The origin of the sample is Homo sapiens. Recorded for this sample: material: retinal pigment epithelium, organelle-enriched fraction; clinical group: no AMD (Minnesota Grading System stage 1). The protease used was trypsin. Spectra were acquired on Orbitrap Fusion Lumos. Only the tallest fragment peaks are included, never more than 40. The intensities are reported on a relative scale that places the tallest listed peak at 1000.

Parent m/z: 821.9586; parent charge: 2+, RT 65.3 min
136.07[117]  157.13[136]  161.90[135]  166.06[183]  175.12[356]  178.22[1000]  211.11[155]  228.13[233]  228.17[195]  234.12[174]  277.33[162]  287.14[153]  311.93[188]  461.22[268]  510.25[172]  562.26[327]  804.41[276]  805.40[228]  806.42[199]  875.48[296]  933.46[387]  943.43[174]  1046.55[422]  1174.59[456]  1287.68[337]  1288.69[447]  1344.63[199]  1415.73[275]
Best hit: KVQIQLENLESSVR - 0.99
Formula: C70H123N21O24
Theoretical neutral mass: 1641.9050 Da
Mass error: -1.4 ppm
Protein: Plexin-B1 (PLXNB1, O43157)
Protein positions: 1524-1537
Protein's organism: Homo sapiens
Measured neutral mass: 1641.903 Da
Order not shown by the fragments: K1-V2, N8-V13
Annotated peaks: y1+ +R = 175.12, y7+ = 804.41, y8+ +E = 933.46, y9+ +L = 1046.55, y10+ +Q = 1174.59, y11+ +I = 1287.68, y12+ +Q = 1415.73, b2+ +KV = 228.17, y11+ iso1 = 1288.69